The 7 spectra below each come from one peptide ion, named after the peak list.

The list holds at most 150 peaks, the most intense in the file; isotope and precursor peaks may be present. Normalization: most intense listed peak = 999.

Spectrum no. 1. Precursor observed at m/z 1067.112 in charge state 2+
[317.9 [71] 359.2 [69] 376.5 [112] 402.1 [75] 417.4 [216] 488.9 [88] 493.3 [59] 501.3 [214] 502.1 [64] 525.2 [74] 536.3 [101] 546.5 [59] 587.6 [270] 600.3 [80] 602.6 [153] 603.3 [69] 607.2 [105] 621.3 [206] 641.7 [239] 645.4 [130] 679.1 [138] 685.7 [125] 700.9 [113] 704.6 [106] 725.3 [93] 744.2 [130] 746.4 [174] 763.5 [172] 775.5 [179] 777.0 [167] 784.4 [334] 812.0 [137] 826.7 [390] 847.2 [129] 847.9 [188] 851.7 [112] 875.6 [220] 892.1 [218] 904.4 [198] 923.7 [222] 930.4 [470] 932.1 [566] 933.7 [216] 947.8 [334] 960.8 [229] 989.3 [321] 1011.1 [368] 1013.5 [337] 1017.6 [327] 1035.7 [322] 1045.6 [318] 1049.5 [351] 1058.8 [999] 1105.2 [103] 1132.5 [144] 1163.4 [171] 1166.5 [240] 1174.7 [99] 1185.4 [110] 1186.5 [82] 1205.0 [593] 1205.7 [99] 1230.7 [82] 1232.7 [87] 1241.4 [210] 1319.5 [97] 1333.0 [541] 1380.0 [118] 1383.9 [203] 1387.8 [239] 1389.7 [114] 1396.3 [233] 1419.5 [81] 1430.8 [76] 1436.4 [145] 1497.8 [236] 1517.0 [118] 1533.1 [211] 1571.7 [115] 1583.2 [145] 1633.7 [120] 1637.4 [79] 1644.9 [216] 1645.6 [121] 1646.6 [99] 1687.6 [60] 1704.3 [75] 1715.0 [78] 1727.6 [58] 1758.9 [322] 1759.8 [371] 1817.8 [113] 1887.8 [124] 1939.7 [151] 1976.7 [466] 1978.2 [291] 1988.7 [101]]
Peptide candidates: {"[TMT6plex]-SLATTVQNELTQELK[TMT6plex]": "99%"}
Interpreted peaks: 930.4 -> b7, 784.4 -> b6-H2O, 1387.8 -> b11, 1497.8 -> b12-H2O, 1644.9 -> b13, 501.3 -> b3, 746.4 -> y4, 602.6 -> y8++ or b4, 1430.8 -> y10, 402.1 -> a2, 359.2 -> y1-NH3

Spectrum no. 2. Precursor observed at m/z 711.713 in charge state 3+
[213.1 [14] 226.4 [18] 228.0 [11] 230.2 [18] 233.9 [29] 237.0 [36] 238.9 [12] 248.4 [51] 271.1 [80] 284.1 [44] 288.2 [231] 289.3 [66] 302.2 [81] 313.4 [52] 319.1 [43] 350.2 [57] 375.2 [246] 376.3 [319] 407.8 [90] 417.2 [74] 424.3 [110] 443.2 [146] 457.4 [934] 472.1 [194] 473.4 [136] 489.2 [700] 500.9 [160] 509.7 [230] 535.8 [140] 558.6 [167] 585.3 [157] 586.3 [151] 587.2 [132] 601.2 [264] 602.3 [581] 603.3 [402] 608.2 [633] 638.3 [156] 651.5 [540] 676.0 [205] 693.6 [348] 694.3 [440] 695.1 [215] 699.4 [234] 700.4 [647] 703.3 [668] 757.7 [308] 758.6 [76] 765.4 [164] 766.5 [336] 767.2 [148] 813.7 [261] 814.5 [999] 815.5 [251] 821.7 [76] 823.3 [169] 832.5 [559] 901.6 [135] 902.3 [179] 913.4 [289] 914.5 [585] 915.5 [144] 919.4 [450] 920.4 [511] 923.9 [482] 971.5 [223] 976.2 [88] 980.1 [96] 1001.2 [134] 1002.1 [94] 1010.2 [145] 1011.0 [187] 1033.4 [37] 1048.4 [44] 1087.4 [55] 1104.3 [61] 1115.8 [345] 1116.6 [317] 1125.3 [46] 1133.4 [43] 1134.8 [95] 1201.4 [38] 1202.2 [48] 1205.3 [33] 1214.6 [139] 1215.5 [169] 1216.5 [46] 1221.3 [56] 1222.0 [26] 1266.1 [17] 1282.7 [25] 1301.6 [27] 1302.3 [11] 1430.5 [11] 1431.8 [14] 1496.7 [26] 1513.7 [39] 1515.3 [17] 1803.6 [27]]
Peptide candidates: {"[TMT6plex]-NELLDVSDVSETINSIR": "99%"}
Interpreted peaks: 814.5 -> b5, 457.4 -> b6++, 489.2 -> y4, 703.3 -> y6, 608.2 -> b9++, 914.5 -> b15-H2O++, 602.3 -> y5, 832.5 -> y7, 651.5 -> b10++, 923.9 -> b15++, 919.4 -> y8, 766.5 -> b12++, 913.4 -> b6, 815.5 -> b5 iso1, 375.2 -> y3, 699.4 -> b4, 288.2 -> y2, 509.7 -> y9++, 823.3 -> b13++, 558.6 -> b8++ or y10-H2O++, 765.4 -> y14-H2O++, 500.9 -> y9-H2O++ or b7++, 585.3 -> y5-NH3, 1214.6 -> b9, 473.4 -> b2, 980.1 -> b16++, 407.8 -> b5++ or y7-H2O++, 271.1 -> y2-NH3, 350.2 -> b4++, 1133.4 -> y10, 1513.7 -> b12-H2O, 1301.6 -> b10

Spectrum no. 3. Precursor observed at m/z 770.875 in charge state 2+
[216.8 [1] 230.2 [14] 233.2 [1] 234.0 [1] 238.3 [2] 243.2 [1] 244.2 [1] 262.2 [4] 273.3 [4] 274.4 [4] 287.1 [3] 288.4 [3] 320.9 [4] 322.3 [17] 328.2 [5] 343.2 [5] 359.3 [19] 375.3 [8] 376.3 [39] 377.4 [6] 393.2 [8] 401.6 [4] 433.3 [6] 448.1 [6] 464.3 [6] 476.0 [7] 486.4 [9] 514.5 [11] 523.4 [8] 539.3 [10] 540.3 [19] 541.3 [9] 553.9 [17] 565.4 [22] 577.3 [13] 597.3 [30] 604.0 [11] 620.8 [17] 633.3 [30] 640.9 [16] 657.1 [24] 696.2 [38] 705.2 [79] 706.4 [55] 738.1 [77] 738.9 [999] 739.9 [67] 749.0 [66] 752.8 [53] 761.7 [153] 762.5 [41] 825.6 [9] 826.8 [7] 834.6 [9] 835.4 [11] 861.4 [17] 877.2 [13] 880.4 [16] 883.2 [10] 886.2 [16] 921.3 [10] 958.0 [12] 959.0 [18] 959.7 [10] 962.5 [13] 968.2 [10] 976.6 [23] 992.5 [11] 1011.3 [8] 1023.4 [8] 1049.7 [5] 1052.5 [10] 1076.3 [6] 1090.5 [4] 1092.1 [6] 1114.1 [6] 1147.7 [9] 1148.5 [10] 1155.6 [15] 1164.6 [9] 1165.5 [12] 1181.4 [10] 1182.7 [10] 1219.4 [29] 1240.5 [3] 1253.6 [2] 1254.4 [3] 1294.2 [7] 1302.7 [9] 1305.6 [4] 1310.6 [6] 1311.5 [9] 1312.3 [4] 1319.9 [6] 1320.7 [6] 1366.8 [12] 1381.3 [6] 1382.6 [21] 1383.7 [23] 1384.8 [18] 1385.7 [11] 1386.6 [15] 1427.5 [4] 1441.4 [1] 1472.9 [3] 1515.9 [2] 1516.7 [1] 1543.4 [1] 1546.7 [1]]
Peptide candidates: {"[TMT6plex]-GNIM[Oxidation]WENEFR": "90%"}
Interpreted peaks: 761.7 -> precursor-H2O++, 633.3 -> a4, 1219.4 -> b8, 976.6 -> b6, 565.4 -> y4

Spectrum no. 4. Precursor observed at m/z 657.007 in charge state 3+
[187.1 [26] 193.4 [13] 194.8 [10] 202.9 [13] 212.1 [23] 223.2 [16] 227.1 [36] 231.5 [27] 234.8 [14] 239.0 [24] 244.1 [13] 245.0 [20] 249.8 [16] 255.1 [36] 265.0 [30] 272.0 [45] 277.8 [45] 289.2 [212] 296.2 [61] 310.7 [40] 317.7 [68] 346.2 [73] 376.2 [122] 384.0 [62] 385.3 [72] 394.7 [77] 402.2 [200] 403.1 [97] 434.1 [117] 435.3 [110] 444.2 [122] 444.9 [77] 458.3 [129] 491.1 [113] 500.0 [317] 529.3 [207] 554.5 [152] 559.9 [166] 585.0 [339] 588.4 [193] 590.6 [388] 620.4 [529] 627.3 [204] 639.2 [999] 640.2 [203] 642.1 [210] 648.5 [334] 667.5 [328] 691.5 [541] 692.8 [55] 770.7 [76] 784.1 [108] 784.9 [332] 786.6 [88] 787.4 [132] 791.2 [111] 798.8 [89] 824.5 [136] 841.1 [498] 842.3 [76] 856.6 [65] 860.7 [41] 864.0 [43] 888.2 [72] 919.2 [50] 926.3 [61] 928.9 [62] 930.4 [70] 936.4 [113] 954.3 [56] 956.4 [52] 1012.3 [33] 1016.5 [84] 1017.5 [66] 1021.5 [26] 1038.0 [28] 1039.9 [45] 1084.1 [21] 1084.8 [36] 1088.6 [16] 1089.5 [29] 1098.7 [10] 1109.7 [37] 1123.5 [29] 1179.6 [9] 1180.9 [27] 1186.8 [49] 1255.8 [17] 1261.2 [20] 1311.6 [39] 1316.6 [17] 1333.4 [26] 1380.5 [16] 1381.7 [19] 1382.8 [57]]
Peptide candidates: {"[TMT6plex]-TVAEGVTEYMAWLNR": "90%"}
Interpreted peaks: 691.5 -> b11++, 841.1 -> b13++, 590.6 -> b9++, 500.0 -> b8-H2O++, 289.2 -> y2, 642.1 -> y10++, 402.2 -> y3, 588.4 -> y4, 444.2 -> b7++, 936.4 -> y7-NH3, 435.3 -> b7-H2O++, 786.6 -> b6, 1016.5 -> b8, 385.3 -> y3-NH3, 1017.5 -> b8 iso1, 1381.7 -> b11, 1179.6 -> b9

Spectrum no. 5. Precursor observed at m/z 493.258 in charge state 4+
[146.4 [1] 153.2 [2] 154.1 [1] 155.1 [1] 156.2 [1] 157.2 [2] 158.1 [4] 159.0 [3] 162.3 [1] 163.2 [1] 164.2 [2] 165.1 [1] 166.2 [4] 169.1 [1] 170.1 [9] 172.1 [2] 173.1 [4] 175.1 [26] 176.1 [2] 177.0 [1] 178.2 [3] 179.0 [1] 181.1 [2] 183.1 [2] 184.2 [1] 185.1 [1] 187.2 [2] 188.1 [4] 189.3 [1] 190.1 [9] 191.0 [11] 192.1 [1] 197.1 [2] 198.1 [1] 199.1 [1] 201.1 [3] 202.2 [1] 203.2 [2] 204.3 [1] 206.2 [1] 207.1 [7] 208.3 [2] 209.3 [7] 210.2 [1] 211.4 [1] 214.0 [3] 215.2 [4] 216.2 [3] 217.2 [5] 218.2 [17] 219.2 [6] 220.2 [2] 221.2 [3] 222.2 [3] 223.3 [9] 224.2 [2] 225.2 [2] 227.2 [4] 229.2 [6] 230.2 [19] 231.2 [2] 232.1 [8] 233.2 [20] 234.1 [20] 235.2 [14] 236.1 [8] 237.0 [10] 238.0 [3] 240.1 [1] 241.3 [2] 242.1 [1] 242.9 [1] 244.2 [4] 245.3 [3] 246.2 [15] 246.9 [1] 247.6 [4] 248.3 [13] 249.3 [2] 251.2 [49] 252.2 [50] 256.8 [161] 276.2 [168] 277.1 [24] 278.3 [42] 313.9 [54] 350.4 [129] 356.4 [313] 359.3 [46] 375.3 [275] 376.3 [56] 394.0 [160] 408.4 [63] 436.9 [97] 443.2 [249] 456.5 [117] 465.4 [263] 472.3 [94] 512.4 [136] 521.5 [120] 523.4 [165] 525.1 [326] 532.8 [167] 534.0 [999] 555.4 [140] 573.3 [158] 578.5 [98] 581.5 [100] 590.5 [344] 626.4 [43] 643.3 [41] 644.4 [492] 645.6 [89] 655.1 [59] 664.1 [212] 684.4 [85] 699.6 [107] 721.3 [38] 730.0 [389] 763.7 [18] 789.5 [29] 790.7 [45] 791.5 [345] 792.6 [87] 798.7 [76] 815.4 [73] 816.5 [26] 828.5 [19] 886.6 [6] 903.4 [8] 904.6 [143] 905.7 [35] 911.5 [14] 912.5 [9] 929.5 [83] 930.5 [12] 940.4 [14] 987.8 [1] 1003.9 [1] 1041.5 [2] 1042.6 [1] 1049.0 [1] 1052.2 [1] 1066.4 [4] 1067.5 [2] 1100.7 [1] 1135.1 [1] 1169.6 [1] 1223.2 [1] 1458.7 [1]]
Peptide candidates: {"[TMT6plex]-ELTAFLHNMGDHVTR": "99%"}
Interpreted peaks: 534.0 -> y9++, 644.4 -> b4, 730.0 -> b11++, 791.5 -> b5, 590.5 -> y10++, 356.4 -> y9+++, 375.3 -> y3, 465.4 -> y8++, 443.2 -> y11+++, 664.1 -> y11++, 276.2 -> y2, 532.8 -> b12+++, 256.8 -> y4++, 394.0 -> y10+++, 573.3 -> b3, 904.6 -> b6, 555.4 -> b3-H2O, 512.4 -> y4, 521.5 -> b7++, 456.5 -> y8-H2O++, 699.6 -> y12++, 581.5 -> y10-H2O++, 578.5 -> b8++, 472.3 -> b2, 645.6 -> b4 iso1, 792.6 -> b5 iso1, 684.4 -> y6, 929.5 -> y8, 798.7 -> b12++, 815.4 -> y7, 408.4 -> y7++, 655.1 -> y11-H2O++, 376.3 -> y3 iso1, 359.3 -> b1, 626.4 -> b4-H2O, 905.7 -> b6 iso1, 789.5 -> b12-H2O++, 175.1 -> y1, 816.5 -> y7 iso1, 930.5 -> y8 iso1

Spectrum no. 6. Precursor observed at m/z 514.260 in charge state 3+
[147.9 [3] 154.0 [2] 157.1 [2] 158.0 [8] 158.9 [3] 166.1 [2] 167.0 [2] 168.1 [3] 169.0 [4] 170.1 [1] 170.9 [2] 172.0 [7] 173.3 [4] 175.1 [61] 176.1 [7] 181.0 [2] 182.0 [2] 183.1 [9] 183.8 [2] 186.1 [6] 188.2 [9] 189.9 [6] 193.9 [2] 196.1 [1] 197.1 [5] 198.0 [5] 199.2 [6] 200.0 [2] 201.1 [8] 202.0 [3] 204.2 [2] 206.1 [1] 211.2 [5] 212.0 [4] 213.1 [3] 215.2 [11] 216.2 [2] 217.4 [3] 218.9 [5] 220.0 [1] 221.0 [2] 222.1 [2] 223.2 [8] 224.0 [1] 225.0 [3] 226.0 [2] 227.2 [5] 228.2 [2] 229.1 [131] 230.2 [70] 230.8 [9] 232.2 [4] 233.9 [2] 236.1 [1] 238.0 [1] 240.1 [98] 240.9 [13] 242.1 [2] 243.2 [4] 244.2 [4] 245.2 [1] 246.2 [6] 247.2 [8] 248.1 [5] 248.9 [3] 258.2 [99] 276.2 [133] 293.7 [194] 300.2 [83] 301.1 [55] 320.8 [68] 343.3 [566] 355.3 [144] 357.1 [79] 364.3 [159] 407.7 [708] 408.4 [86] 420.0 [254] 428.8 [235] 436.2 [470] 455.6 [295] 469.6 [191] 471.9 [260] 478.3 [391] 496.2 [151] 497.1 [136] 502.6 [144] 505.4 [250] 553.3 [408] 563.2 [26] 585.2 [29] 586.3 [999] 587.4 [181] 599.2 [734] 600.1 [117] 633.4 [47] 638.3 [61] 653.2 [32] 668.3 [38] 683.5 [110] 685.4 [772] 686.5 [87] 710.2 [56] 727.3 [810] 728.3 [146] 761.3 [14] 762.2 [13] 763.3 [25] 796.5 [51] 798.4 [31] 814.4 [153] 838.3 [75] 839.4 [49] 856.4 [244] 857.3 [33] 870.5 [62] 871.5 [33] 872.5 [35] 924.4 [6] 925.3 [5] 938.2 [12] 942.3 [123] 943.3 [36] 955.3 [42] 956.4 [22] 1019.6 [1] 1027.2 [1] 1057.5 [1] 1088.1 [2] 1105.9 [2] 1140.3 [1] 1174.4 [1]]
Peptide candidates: {"[TMT6plex]-DLQVEQYC[Carbamidomethyl]TR": "99%"}
Interpreted peaks: 586.3 -> b3, 727.3 -> y5, 685.4 -> b4, 599.2 -> y4, 407.7 -> b5++, 343.3 -> b4++, 436.2 -> y3, 553.3 -> b7++, 478.3 -> y7++, 471.9 -> b6++, 856.4 -> y6, 428.8 -> y6++, 293.7 -> b3++, 469.6 -> y7-NH3++ or y7-H2O++, 587.4 -> b3 iso1, 364.3 -> y5++, 814.4 -> b5, 728.3 -> y5 iso1, 355.3 -> y5-H2O++, 276.2 -> y2, 942.3 -> b6, 600.1 -> y4 iso1, 258.2 -> y2-H2O, 686.5 -> b4 iso1, 300.2 -> y4++, 838.3 -> y6-H2O, 175.1 -> y1, 796.5 -> b5-H2O, 839.4 -> y6-H2O iso1, 633.4 -> b8++, 955.3 -> y7, 668.3 -> b4-NH3, 943.3 -> b6 iso1, 857.3 -> y6 iso1, 956.4 -> y7 iso1

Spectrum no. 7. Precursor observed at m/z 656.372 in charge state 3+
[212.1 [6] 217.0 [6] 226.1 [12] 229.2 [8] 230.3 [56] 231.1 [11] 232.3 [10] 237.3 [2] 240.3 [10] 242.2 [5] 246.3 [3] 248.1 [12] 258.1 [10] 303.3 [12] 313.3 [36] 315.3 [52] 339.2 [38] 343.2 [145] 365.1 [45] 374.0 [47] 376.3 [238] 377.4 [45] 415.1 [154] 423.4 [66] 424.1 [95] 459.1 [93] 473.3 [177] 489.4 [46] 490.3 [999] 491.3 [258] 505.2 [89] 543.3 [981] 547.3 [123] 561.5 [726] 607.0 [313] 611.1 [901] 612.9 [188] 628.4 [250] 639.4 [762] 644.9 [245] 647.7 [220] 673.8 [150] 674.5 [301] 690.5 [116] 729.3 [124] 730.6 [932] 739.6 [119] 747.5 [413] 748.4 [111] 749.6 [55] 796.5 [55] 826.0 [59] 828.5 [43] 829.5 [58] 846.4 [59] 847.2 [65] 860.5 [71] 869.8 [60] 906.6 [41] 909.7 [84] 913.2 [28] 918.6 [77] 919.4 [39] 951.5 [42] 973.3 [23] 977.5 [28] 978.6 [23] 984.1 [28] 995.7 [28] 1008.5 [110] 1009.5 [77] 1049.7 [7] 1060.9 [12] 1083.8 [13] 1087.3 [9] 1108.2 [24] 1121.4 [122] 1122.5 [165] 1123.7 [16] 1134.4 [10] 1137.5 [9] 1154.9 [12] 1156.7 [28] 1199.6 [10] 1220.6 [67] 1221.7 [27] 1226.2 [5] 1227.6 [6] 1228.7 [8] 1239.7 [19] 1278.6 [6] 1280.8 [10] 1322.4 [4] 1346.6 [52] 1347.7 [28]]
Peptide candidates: {"[TMT6plex]-YIGIDC[Carbamidomethyl]GIVGSLNK[TMT6plex]": "99%"}
Interpreted peaks: 490.3 -> y2, 730.6 -> b12-H2O++, 611.1 -> b9++, 639.4 -> b10++, 561.5 -> b8++, 747.5 -> y5, 491.3 -> y2 iso1, 376.3 -> y1, 473.3 -> y2-NH3, 673.8 -> b11-H2O++, 739.6 -> b12++, 690.5 -> y4, 748.4 -> y5 iso1, 1008.5 -> b7, 424.1 -> y6++, 505.2 -> b7++, 1009.5 -> b7 iso1, 1220.6 -> b9, 846.4 -> y6, 829.5 -> y6-NH3, 796.5 -> b13++, 377.4 -> y1 iso1, 828.5 -> y6-H2O, 951.5 -> b6, 1221.7 -> b9 iso1

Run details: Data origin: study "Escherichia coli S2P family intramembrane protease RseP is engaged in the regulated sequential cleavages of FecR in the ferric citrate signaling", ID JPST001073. The analysed material came from Escherichia coli. The study searched for new substrates and physiological roles of the E. coli intramembrane protease RseP. Membrane fractions from a ΔrseA ΔrseP strain expressing wild-type RseP or the proteolytically inactive RseP(E23Q) (three biological replicates each) were compared by TMT 6-plex quantitative proteomics. The digestion used trypsin. MS2 resolution: low (0.5 m/z tolerance).